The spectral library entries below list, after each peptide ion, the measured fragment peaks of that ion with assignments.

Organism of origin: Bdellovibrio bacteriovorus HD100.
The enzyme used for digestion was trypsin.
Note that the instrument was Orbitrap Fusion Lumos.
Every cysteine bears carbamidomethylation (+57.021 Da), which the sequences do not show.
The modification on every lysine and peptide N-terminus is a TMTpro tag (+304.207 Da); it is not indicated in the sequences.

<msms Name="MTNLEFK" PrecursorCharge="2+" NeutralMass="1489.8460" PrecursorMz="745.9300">
<mz>209.97 226.82 226.83 230.17 232.18 233.18 274.83 288.20 305.21 321.71 323.22 342.96 388.29 408.26 433.27 436.25 451.32 477.06 509.31 537.30 538.26 542.80 598.39 620.76 635.41 646.42 651.35 678.37 713.89 727.43 736.43 737.42 764.43 840.51 865.47 876.44 893.47 954.55 1012.55 1040.54 1055.60 1105.56 1168.59 1186.64 1258.67 1261.68 1265.64 1266.62 1271.64 1311.71 1312.69 1318.72 1329.72 1334.73 1335.73 1336.73</mz>
<int>41 450 278 172 71 155 41 132 272 37 66 41 96 132 57 403 445 68 45 80 47 45 498 50 64 48 301 46 212 352 202 64 305 136 71 48 623 161 47 274 191 48 49 168 120 62 56 88 54 116 171 97 999 376 444 477</int>
<label>"" "" "" "" "" "" "" "" "tag ion" "" "" "" "" "a1" "" "b1" "y1" "" "a2" "b2" "" "" "y2" "" "" "" "b3" "" "" "y3" "a4" "prec-NH3 2+" "b4" "y4" "a5" "b5-NH3" "b5" "y5" "" "b6" "y6" "" "" "" "" "" "" "" "" "" "" "" "" "" "" ""</label>
</msms>
Probability correct: 0.99

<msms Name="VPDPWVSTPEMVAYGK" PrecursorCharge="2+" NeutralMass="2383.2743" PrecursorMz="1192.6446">
<mz>226.81 226.83 230.17 233.18 256.14 284.14 304.23 305.21 310.14 355.21 358.14 376.29 383.21 388.29 399.17 403.28 404.28 451.32 452.23 457.21 468.22 470.24 496.22 508.34 553.28 567.29 571.29 584.82 595.29 615.36 616.36 671.40 682.32 742.44 747.34 765.36 783.37 841.51 871.50 884.97 899.49 970.57 972.55 991.00 998.56 1027.49 1037.51 1067.58 1085.59 1168.63 1180.64 1186.64 1198.64 1239.57 1299.69 1386.72 1485.79 1607.79 1642.85 1750.92 1768.92 1981.00 2223.14 2225.12</mz>
<int>72 81 26 28 21 69 21 127 24 17 23 325 80 19 18 68 999 92 19 19 37 25 62 266 31 26 22 17 76 30 609 224 25 267 19 43 33 106 41 17 89 20 67 17 98 18 19 18 44 32 17 47 453 18 91 222 62 20 18 17 188 96 26 16</int>
<label>"" "" "" "" "internal PW-CO" "internal PW" "" "tag ion" "internal PDP" "" "internal PEM" "a1" "internal PWV" "" "internal DPW" "" "b1" "y1" "" "internal PEMV" "" "internal PWVS" "internal PDPW" "y2" "" "" "internal PWVST" "" "internal PDPWV" "" "b3" "y3" "internal PDPWVS" "y4" "" "" "" "y5" "a5" "y13 2+" "b5" "a6" "y6" "y15 2+" "b6" "" "" "b7-H2O" "b7" "b8-H2O" "y8-H2O" "b8" "y8" "" "y9" "y10" "y11" "" "b12" "y13-H2O" "y13" "y15" "" ""</label>
</msms>
Probability correct: 0.99

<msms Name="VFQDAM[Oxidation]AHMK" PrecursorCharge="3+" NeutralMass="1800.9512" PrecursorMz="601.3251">
<mz>110.07 226.82 226.84 230.17 232.18 243.24 297.15 305.21 323.23 360.21 366.72 376.29 388.29 388.56 397.72 397.89 404.28 414.72 418.30 421.57 450.32 451.32 499.30 505.29 527.30 527.80 531.38 550.31 551.35 579.99 580.32 582.36 596.34 610.83 622.34 652.40 659.43 660.42 679.41 694.40 719.42 748.10 773.51 794.44 807.49 808.45 821.42 822.45 851.49 865.47 895.48 948.51 949.51 1019.55 1032.07 1040.60 1041.09 1041.60 1042.09 1042.50 1045.59 1719.22</mz>
<int>717 999 78 80 130 46 48 262 80 276 72 61 79 85 159 189 291 48 129 102 67 823 76 100 161 426 124 91 140 170 292 538 210 128 110 133 132 383 99 135 188 338 326 273 79 94 86 147 53 225 137 61 84 151 89 134 149 270 180 105 157 57</int>
<label>"imm. H" "" "" "" "" "" "" "tag ion" "" "y3 2+" "" "a1" "" "" "" "" "b1" "" "" "" "" "y1" "" "" "" "" "" "" "b2" "prec-CH4SO 3+" "prec-CH4SO 3+ iso1" "y2" "" "" "" "" "" "" "b3" "" "y3" "" "" "b4" "" "" "" "" "" "b5" "" "b6-CH4SO" "" "b7-CH4SO" "" "" "" "" "" "" "" ""</label>
</msms>
Probability correct: 0.99